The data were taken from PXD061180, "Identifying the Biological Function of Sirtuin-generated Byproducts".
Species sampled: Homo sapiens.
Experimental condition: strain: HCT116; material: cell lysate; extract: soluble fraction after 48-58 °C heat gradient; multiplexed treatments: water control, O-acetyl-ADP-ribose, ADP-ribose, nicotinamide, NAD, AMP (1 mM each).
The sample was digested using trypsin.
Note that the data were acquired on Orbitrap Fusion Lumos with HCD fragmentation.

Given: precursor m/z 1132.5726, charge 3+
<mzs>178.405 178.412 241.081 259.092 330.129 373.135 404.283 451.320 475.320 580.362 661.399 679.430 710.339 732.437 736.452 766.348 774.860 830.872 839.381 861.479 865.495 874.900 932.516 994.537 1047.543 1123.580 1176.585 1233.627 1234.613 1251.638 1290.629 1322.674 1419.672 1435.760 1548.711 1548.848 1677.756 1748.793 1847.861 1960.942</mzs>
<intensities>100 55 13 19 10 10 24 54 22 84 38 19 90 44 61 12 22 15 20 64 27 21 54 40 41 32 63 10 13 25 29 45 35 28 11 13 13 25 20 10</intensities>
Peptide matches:
* (tmtpro)-VAWAEADENEEEAVILAQEEEGVEK(tmtpro) (99%)
Molecular formula: C135[13C]14H233N31[15N]4O54 | Theoretical neutral mass: 3394.6913 Da | Precursor mass error: +1.4 ppm | Bonds covered: 24 of 24 | Protein: DDRGK domain-containing protein 1 (DDRGK1, Q96HY6) | Residues: 83-107 | Taxon: Homo sapiens
Peak assignments: y1 at 451.320, y2 at 580.362, y3 at 679.430, y4 at 736.452, y5 at 865.495, y6 at 994.537, y7 at 1123.580, y8 at 1251.638, y9 at 1322.674, y10 at 1435.760, y11 at 1548.848, b1 at 404.283, b2 at 475.320, b3 at 661.399, b4 at 732.437, b5 at 861.479, b6 at 932.516, b7 at 1047.543, b8 at 1176.585, b9 at 1290.629, b10 at 1419.672, b11 at 1548.711, b12 at 1677.756, b13 at 1748.793, b14 at 1847.861, b15 at 1960.942, y8-H2O at 1233.627, y8-NH3 at 1234.613, int. EE-H2O at 241.081, int. EE at 259.092, int. EEA at 330.129, int. ENE at 373.135